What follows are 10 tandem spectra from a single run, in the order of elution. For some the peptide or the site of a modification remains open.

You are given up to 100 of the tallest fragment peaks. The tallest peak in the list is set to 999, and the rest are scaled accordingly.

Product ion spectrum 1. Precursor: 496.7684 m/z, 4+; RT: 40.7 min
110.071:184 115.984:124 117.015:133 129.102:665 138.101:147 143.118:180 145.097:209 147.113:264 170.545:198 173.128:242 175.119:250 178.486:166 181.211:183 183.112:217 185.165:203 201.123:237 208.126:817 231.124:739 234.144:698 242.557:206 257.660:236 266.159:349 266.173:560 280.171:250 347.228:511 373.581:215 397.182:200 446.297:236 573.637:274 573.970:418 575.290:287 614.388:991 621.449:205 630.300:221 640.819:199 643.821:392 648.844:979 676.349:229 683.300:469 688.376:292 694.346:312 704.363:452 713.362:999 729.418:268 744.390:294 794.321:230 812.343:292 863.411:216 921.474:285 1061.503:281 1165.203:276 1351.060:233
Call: KHPPVESGD[Dehydrated]TPKDPAVISK (confidence 0.30); else KHPPVES[Dehydrated]GDTPKDPAVISK (confidence 0.30); else KHPPVESGDT[Dehydrated]PKDPAVISK (confidence 0.25); else anything else (confidence 0.15)
Too few site-determining ions to place the modification firmly.
Protein: DNA (cytosine-5)-methyltransferase 3A (DNMT3A, Q9Y6K1); Protein positions: 56-74; Precursor neutral mass: 1983.044 Da
Assignments, assuming the first: 713.362: y(14)++, 614.388: y(6), 648.844: y(13)++, 234.144: y(2), 129.102: y(1)-H2O, 347.228: y(3), 704.363: y(14)-H2O++, 573.970: y(17)+++ 13C, 266.159: b(2), 688.376: b(6), 573.637: y(17)+++, 729.418: y(7), 147.113: y(1), 280.171: b(5)++, 446.297: y(4), 110.071: Imm-H

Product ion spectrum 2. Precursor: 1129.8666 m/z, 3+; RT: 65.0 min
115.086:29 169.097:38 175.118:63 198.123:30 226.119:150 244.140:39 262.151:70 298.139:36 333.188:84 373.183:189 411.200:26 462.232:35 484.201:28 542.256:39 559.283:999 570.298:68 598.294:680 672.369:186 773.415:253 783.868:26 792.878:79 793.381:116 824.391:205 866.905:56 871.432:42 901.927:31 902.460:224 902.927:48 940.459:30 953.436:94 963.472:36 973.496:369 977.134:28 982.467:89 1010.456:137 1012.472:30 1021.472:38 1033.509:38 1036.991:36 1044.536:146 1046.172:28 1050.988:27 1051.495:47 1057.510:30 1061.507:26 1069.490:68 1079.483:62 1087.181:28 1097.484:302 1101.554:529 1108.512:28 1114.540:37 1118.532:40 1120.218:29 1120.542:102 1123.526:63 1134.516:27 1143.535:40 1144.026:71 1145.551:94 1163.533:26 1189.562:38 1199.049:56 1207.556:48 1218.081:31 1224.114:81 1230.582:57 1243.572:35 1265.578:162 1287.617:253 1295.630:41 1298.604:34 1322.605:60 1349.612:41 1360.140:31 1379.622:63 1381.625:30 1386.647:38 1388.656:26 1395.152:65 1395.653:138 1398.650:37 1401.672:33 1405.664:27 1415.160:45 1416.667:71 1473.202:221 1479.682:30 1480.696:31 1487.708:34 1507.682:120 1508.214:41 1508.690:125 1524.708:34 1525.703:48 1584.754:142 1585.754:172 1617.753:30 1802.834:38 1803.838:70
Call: RSEPQPEEGSPAGGQ[Ammonia-loss]KGGAPAEGEGAAETLPEASR (confidence 0.40); else anything else (confidence 0.60)
Precursor neutral mass: 3386.578 Da
Assignments: 559.283: y(5), 598.294: b(5), 1101.554: y(11), 973.496: y(9), 1097.484: b(10), 773.415: y(7), 1287.617: y(13), 902.460: y(8), 824.391: b(7), 373.183: b(3), 672.369: y(6), 1585.754: y(16) 13C, 1265.578: b(12), 226.119: internal PQ, 1044.536: y(10), 1584.754: y(16), 1395.653: y(30)++, 1010.456: b(9), 793.381: y(16)++ 13C, 953.436: b(8), 982.467: a(9), 333.188: y(3), 792.878: y(16)++, 1416.667: y(14), 1144.026: b(24)++, 262.151: y(2), 1803.838: b(19), 570.298: a(5), 1069.490: a(10), 175.118: y(1), 1379.622: b(14), 1079.483: b(23)++, 1322.605: b(13), 1230.582: y(12), 866.905: b(18)++, 1199.049: b(26)-H2O++, 1051.495: b(22)++ 13C, 1415.160: b(30)++, 1349.612: b(29)-H2O++, 1508.214: y(32)++, 244.140: b(2), 542.256: y(5)-NH3, 1033.509: y(22)++, 1189.562: y(26)++, 1386.647: y(30)-H2O++, 169.097: internal PA, 1398.650: y(14)-H2O, 298.139: internal PAE, 462.232: y(4), 1243.572: b(27)++, 1487.708: y(15), 1218.081: y(27)++, 198.123: internal PQ-CO, 940.459: y(20)-H2O++, 484.201: internal QPEE, 1050.988: b(22)++, 783.868: y(16)-H2O++, 1163.533: b(25)-H2O++

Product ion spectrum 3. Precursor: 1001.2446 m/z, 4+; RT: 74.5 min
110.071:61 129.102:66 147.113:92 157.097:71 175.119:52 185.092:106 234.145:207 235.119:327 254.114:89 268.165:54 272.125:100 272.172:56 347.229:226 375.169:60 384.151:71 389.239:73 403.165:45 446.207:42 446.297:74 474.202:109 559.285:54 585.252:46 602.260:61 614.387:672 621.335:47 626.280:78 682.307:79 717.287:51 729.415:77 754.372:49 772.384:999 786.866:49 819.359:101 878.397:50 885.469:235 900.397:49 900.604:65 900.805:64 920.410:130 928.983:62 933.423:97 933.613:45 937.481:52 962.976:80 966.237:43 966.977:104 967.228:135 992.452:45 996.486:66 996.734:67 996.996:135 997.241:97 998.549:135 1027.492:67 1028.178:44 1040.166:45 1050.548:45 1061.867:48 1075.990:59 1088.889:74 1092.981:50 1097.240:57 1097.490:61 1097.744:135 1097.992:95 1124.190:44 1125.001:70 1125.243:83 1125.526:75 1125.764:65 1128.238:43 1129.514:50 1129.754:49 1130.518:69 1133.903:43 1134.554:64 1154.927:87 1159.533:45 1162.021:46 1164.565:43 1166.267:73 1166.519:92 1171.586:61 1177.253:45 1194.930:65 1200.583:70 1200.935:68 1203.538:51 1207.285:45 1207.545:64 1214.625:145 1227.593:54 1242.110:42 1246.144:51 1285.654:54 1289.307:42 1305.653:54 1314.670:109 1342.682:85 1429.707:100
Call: HPPVESGDTPKDPAVISKSPSMAQDSGASELLPNGDLEK with an M+1 precursor (confidence 0.90)
Share of listed intensity explained: 36%; Protein: DNA (cytosine-5)-methyltransferase 3A (DNMT3A, Q9Y6K1); Protein positions: 57-95; Precursor neutral mass: 4000.949 Da (M+1 peak)
Assignments: 772.384: y(7), 235.119: b(2), 885.469: y(8), 1214.625: y(11), 998.549: y(9), 920.410: b(9), 819.359: b(8), 1429.707: y(14), 272.125: internal SPS, 147.113: y(1), 254.114: internal SPS-H2O, 1342.682: y(13), 626.280: internal PNGDLE, 389.239: y(3), 384.151: internal PNGD, 996.734: prec-NH3++++, 996.486: prec-H2O++++, 129.102: y(1)-H2O, 110.071: Imm-H, 268.165: internal PAV, 1285.654: y(12), 754.372: y(7)-H2O, 585.252: internal PVESGD, 403.165: internal SPSM

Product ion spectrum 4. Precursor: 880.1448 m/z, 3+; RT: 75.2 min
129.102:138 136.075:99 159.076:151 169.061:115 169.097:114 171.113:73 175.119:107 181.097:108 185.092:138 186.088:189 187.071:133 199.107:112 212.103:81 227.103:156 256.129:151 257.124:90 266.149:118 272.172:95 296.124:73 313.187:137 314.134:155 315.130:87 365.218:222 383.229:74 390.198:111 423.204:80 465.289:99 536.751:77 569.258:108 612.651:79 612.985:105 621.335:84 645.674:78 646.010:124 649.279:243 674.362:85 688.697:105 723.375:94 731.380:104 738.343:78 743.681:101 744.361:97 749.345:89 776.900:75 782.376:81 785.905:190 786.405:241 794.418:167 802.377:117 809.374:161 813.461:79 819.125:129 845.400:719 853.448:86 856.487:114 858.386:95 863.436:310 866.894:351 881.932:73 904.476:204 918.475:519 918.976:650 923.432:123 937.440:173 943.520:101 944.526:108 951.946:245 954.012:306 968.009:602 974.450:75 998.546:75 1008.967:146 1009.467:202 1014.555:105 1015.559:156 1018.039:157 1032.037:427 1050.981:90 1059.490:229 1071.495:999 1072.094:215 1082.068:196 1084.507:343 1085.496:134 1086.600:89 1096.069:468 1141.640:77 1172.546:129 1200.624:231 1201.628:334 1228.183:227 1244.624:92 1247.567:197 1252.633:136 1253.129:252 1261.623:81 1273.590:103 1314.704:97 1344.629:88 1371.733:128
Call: GQPSKPFVGVLSAGINAASPNK[Carboxymethyl]ELAK (confidence 0.35); else anything else (confidence 0.65)
Precursor neutral mass: 2637.413 Da
Assignments: 1201.628: y(11) 13C, 1200.624: y(11), 186.088: b(2), 1015.559: y(9), 129.102: y(1)-H2O, 169.061: b(2)-NH3, 1086.600: y(10)

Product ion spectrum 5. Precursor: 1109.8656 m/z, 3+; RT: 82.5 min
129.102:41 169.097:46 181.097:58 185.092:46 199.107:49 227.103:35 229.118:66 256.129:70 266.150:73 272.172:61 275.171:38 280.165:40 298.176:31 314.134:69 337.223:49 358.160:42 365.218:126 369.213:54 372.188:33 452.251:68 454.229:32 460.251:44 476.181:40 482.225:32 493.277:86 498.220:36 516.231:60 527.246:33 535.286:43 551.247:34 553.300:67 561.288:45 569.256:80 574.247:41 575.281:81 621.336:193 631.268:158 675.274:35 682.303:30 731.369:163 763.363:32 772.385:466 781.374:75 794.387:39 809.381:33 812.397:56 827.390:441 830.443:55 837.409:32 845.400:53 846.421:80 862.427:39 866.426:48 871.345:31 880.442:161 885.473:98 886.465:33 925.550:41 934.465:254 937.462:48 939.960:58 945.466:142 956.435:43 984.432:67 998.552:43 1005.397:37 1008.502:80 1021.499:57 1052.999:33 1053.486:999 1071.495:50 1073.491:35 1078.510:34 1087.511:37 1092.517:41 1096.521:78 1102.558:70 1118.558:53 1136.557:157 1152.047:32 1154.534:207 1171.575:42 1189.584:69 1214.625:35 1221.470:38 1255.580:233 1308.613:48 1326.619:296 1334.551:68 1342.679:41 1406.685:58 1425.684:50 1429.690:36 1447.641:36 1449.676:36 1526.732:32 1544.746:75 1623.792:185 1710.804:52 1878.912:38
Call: unassigned
Precursor neutral mass: 3326.575 Da

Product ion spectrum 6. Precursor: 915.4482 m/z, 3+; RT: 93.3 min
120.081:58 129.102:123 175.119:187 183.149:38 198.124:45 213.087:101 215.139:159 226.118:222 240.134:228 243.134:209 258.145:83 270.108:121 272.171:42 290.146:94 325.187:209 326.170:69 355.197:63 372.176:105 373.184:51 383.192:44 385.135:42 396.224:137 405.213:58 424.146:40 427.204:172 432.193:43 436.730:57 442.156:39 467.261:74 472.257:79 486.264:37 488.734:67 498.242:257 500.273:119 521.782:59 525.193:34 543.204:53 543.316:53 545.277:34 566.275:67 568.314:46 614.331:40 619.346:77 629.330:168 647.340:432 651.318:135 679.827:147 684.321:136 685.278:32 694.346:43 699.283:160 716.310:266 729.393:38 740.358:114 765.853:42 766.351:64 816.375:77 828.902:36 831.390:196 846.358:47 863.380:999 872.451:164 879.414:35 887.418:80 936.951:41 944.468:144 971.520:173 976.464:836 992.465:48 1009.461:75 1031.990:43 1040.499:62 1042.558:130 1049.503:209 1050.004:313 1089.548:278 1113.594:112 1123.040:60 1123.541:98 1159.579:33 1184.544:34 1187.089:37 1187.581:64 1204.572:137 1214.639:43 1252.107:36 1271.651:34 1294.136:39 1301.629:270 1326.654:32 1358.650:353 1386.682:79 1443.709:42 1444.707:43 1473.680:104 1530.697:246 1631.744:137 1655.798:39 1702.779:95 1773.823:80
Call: LEEKFPQVAATGDGPDIIFW[Dioxidation]AHDR (confidence 0.90)
Share of listed intensity explained: 86%; Protein: Maltose/maltodextrin-binding periplasmic protein (malE, P0AEX9); Protein positions: 69-92; Precursor neutral mass: 2743.323 Da
Assignments: 863.380: y(6), 976.464: y(7), 647.340: b(5), 1358.650: y(11), 1050.004: y(19)++ 13C, 1089.548: y(8), 1301.629: y(10), 716.310: y(5), 498.242: y(4), 1530.697: y(13), 240.134: internal EK-H2O, 226.118: internal PQ, 1049.503: y(19)++, 243.134: b(2), 325.187: internal PQV, 175.119: y(1), 971.520: b(8), 427.204: y(3), 629.330: b(5)-H2O, 872.451: b(7), 699.283: y(5)-NH3, 215.139: a(2), 679.827: y(11)++, 1204.572: y(9), 396.224: internal PQVA, 1631.744: y(14), 651.318: y(10)++, 1042.558: b(9), 270.108: internal DGP, 500.273: b(4), 1113.594: b(10), 372.176: b(3), 1473.680: y(12), 213.087: internal PD, 1123.541: y(20)++ 13C, 1702.779: y(15), 290.146: y(2), 258.145: internal EK, 1773.823: y(16), 887.418: y(16)++, 472.257: internal FPQV, 1386.682: b(13), 619.346: a(5), 816.375: y(14)++, 467.261: internal PQVAA, 326.170: internal PDI, 488.734: y(7)++, 766.351: y(13)++ 13C, 1187.581: y(21)++ 13C, 1040.499: y(19)-H2O++, 1123.040: y(20)++, 521.782: b(9)++, 120.081: Imm-F, 405.213: internal EKF, 436.730: b(7)++, 373.184: internal FPQ, 992.465: y(18)-NH3++, 846.358: y(6)-NH3, 198.124: internal PQ-CO, 383.192: internal GPDI, 1214.639: b(11), 1444.707: b(14) 13C, 432.193: y(6)++, 385.135: internal DGPD, 765.853: y(13)++, 1443.709: b(14), 936.951: y(17)++, 1655.798: b(16), 486.264: b(8)++, 1187.089: y(21)++, 545.277: y(8)++, 1159.579: b(21)++

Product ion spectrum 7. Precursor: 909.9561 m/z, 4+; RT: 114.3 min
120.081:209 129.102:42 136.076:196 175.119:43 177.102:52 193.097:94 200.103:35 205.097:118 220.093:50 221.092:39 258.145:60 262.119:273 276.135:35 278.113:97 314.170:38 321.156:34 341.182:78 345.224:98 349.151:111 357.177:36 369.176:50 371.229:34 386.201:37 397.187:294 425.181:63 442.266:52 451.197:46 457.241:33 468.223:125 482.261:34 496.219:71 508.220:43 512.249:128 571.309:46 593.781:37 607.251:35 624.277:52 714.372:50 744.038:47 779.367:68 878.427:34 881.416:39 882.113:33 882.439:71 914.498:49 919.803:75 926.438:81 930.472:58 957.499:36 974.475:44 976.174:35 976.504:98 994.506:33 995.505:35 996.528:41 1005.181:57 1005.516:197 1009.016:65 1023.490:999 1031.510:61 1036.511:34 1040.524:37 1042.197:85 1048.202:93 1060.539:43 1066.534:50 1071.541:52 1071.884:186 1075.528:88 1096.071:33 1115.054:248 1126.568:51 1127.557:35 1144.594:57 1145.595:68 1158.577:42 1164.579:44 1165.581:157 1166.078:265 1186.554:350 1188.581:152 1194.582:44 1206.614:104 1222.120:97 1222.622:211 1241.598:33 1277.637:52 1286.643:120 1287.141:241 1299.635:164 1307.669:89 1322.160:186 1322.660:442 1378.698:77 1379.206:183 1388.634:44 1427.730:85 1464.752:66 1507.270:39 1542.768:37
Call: FGGYAQSGLLAEITPDKAFQDKLYPFTW[Dioxidation]DAVR (confidence 0.85); else anything else (confidence 0.15)
Share of listed intensity explained: 78%; Protein: Maltose/maltodextrin-binding periplasmic protein (malE, P0AEX9); Protein positions: 93-124; Precursor neutral mass: 3635.795 Da
Assignments: 1023.490: y(8), 1322.660: y(22)++ 13C, 1186.554: y(9), 397.187: a(4), 262.119: b(3), 1166.078: y(19)++ 13C, 1115.054: y(18)++, 1287.141: y(21)++ 13C, 1222.622: y(20)++ 13C, 120.081: Imm-F, 1005.516: y(26)+++ 13C, 136.076: Imm-Y, 1071.884: y(28)+++ 13C, 1322.160: y(22)++, 1379.206: y(23)++ 13C, 1299.635: y(10), 1165.581: y(19)++, 512.249: y(8)++, 468.223: a(5), 1286.643: y(21)++, 205.097: b(2), 349.151: internal GGYA, 976.504: y(25)+++ 13C, 345.224: y(3), 278.113: internal GGY, 1222.120: y(20)++, 193.097: internal GY-CO, 1307.669: b(13), 1427.730: y(11), 926.438: y(7), 341.182: internal PDK, 1378.698: y(23)++, 496.219: b(5), 779.367: y(6), 1009.016: y(16)++, 425.181: b(4), 258.145: internal SGL, 1005.181: y(26)+++, 1071.541: y(28)+++, 177.102: a(2), 624.277: b(6), 1277.637: y(21)-H2O++, 1066.534: y(17)++, 714.372: y(11)++, 1194.582: b(12), 175.119: y(1), 221.092: internal GY, 1507.270: y(26)++, 881.416: b(9), 314.170: internal LAE, 386.201: internal QSGL, 1542.768: y(12), 593.781: y(9)++, 607.251: b(6)-NH3, 995.505: b(10) 13C, 200.103: internal AQ, 976.174: y(25)+++, 276.135: internal FQ, 371.229: internal SGLL, 994.506: b(10)

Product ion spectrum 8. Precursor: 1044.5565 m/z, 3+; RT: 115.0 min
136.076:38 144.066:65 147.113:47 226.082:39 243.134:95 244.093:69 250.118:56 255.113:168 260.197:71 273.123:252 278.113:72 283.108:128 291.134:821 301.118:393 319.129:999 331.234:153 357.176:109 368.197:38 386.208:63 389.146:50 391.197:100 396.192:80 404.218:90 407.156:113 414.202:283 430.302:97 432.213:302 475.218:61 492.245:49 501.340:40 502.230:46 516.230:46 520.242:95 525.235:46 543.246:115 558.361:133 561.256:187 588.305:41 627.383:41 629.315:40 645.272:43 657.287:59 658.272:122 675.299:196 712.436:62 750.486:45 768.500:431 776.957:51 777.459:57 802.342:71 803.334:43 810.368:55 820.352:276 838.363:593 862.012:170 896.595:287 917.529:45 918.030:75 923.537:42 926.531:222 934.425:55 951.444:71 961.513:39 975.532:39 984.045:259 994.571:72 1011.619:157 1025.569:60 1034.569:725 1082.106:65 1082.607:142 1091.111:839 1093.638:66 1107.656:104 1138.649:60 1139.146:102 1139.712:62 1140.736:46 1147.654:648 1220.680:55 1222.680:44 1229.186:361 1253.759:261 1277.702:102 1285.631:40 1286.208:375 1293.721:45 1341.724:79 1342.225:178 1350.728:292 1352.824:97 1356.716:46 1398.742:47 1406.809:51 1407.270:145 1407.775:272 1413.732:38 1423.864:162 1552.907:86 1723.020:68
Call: [Acetyl]-EFLENYLLTDEGLEAVNKDKPLGAVALK (confidence 0.80); else anything else (confidence 0.20)
Precursor neutral mass: 3130.648 Da
Assignments: 319.129: b(2), 1091.111: y(21)++, 291.134: a(2), 1034.569: y(20)++, 1147.654: y(22)++, 838.363: b(6), 768.500: y(8), 301.118: b(2)-H2O, 1286.208: y(24)++, 1229.186: y(23)++, 432.213: b(3), 1350.728: y(25)++, 896.595: y(9), 414.202: b(3)-H2O, 820.352: b(6)-H2O, 1407.775: y(26)++ 13C, 1253.759: y(12), 984.045: y(19)++, 926.531: y(18)++, 675.299: b(5), 561.256: b(4), 1342.225: y(25)-NH3++, 862.012: y(17)++, 1423.864: y(14), 1011.619: y(10), 331.234: y(3), 1407.270: y(26)++, 1082.607: y(21)-NH3++, 558.361: y(6), 658.272: b(5)-NH3, 543.246: b(4)-H2O, 407.156: internal ENY, 357.176: internal LEN, 1139.146: y(22)-NH3++, 1277.702: y(24)-NH3++, 391.197: internal NYL, 1352.824: y(13), 430.302: y(4), 243.134: internal LE, 520.242: internal LENY, 404.218: a(3), 1552.907: y(15), 1341.724: y(25)-H2O++, 918.030: y(18)-H2O++ 13C, 278.113: internal NY, 951.444: b(7), 260.197: y(2), 244.093: internal EN, 1723.020: y(17), 144.066: a(1), 1082.106: y(21)-H2O++, 712.436: y(14)++, 1139.712: y(11), 1025.569: y(20)-H2O++, 1138.649: y(22)-H2O++, 657.287: b(5)-H2O, 777.459: y(15)++ 13C, 250.118: internal NY-CO, 810.368: a(6), 1220.680: y(23)-NH3++, 934.425: b(7)-NH3, 776.957: y(15)++, 389.146: internal ENY-H2O, 147.113: y(1), 917.529: y(18)-H2O++, 627.383: y(12)++, 501.340: y(5), 975.532: y(19)-NH3++, 226.082: internal EN-H2O, 136.076: Imm-Y

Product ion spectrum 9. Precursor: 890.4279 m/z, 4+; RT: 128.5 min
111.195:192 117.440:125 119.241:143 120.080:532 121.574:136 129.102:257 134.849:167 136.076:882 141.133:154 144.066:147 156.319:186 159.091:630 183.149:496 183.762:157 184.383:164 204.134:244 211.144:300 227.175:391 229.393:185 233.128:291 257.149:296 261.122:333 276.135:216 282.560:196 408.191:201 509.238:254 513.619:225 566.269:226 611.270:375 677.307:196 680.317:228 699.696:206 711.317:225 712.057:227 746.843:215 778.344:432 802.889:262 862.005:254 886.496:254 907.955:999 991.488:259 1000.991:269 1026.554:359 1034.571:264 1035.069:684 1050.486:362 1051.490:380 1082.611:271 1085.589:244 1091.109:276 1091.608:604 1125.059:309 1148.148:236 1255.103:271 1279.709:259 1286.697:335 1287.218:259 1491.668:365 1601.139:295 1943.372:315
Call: SALM[Oxidation]FNLQEPYFTWPLIAADGGYAFKYEN[Deamidated]GK (confidence 0.85); else anything else (confidence 0.15)
Share of listed intensity explained: 39%; Protein: Maltose/maltodextrin-binding periplasmic protein (malE, P0AEX9); Protein positions: 171-201; Precursor neutral mass: 3557.682 Da
Assignments: 907.955: y(17)++, 136.076: Imm-Y, 159.091: Imm-W, 120.080: Imm-F, 1051.490: b(9) 13C, 611.270: y(5), 1491.668: y(14), 1050.486: b(9), 1125.059: y(20)++, 1255.103: y(22)++, 1000.991: y(18)++, 802.889: y(15)++, 129.102: y(1)-H2O, 509.238: internal PYFT, 204.134: y(2), 680.317: b(6), 566.269: b(5), 408.191: internal PYF

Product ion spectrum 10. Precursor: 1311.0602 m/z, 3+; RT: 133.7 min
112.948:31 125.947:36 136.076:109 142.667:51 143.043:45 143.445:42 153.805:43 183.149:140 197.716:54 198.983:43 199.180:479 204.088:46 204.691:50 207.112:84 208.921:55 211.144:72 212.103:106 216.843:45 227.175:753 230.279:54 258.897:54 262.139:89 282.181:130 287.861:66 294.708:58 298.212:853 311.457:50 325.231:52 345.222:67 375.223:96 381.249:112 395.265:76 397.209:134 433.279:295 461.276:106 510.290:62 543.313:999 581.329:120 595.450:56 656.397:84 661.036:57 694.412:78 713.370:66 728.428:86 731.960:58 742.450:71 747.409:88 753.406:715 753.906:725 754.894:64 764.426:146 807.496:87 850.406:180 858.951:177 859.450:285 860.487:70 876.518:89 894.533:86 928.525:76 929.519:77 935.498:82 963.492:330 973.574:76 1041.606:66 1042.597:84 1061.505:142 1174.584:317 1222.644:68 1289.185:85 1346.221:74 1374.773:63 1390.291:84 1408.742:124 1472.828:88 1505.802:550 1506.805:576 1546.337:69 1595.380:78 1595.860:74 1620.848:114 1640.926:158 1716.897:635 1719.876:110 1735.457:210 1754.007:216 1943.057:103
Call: not identified
Precursor neutral mass: 3930.159 Da

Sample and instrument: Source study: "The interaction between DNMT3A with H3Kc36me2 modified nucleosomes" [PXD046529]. The sample originates from Homo sapiens. Conditions of this sample: material: recombinant DNMT3A1 (1-427) in complex with H3Kc36me2 nucleosomes; treatment: EDC/sulfo-NHS cross-linking; extract: gel bands above DNMT3A1 1-427, tryptic digest. Proteins were cut into peptides with trypsin. Spectra from Orbitrap Fusion Lumos.